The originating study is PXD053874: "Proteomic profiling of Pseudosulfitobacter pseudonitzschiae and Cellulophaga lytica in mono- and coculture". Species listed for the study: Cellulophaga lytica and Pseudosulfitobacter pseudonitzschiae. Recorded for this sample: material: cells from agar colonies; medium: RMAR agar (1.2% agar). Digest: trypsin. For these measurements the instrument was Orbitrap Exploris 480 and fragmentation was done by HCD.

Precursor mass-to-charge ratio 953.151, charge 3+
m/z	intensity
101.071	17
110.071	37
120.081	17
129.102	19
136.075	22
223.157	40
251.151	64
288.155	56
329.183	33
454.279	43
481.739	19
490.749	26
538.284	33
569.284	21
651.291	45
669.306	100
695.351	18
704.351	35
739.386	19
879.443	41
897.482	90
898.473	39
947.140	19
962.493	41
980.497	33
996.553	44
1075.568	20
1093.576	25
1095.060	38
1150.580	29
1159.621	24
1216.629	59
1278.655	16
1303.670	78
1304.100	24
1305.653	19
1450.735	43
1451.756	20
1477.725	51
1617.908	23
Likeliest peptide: HLMDATPLTLGQEFSGYVSQLDHGLK, probability 99%
Calculated mass: 2856.4116 Da; Bond coverage: 13 of 25; Protein: Fumarate hydratase class II (fumC, F0RAG1); Location: 189-214; Protein's organism: Cellulophaga lytica; Peptide ends: one end was not made by the enzyme
Fragment annotation: 101.071: immonium Q | 110.071: immonium H | 120.081: immonium F | 129.102: y1-H2O | 136.075: immonium Y | 223.157: a2 | 251.151: b2 | 329.183: int. SQL | 454.279: y4 | 481.739: b9-H2O++ | 490.749: b9++ | 538.284: b10-H2O++ | 651.291: b6-H2O | 669.306: b6 | 695.351: b13-H2O++ | 704.351: b13++ | 879.443: b8 | 897.482: y8 | 947.140: prec-H2O+++ | 980.497: b9 | 996.553: y9 | 1075.568: b10-H2O | 1093.576: b10 | 1095.060: y20++ | 1159.621: y10 | 1216.629: y11 | 1278.655: b12 | 1303.670: y12 | 1450.735: y13